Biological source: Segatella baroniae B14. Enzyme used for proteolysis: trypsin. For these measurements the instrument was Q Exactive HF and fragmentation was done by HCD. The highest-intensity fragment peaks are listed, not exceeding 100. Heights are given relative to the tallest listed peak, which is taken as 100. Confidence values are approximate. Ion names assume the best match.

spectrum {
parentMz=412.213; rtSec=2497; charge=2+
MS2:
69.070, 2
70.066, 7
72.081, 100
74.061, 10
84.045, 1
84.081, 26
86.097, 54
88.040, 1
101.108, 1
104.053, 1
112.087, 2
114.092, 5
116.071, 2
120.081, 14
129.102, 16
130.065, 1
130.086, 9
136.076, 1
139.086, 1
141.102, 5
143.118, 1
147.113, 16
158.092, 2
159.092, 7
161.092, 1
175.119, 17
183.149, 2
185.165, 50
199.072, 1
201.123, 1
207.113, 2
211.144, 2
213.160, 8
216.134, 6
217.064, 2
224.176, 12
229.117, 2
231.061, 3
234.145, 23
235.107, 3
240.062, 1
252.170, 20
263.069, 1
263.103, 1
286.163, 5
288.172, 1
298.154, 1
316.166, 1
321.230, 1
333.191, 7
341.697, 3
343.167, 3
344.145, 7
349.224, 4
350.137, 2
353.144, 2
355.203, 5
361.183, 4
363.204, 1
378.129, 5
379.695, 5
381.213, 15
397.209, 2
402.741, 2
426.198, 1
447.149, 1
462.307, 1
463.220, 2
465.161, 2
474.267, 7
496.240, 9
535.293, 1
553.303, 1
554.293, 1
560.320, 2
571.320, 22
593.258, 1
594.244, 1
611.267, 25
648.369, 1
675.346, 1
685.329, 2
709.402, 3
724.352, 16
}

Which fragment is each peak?
72.081 (Imm-V), 84.081 (Imm-K-NH3), 86.097 (Imm-L/I), 88.040 (Imm-D), 101.108 (Imm-K), 120.081 (Imm-F), 129.102 (y1-H2O), 130.086 (y1-NH3), 147.113 (y1), 185.165 (a2), 201.123 (internal-LD-CO), 207.113 (internal-FS-CO), 213.160 (b2), 216.134 (y2-H2O), 229.117 (internal-LD), 231.061 (internal-DD), 234.145 (y2), 235.107 (internal-FS), 263.103 (internal-DF), 344.145 (internal-LDD), 350.137 (internal-DFS), 363.204 (y3-H2O), 378.129 (internal-DDF), 381.213 (y3), 465.161 (internal-DDFS), 496.240 (y4), 593.258 (y5-H2O), 594.244 (y5-NH3), 611.267 (y5), 724.352 (y6)

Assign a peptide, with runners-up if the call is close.
VLDDFSK
Probability correct: 99%

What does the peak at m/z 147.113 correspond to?
m/z 147.113 = y1; the last residue (K), charge 1+.

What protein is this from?
Putative membrane protein (PBR_0437, D8DUF7), residues 314 to 320.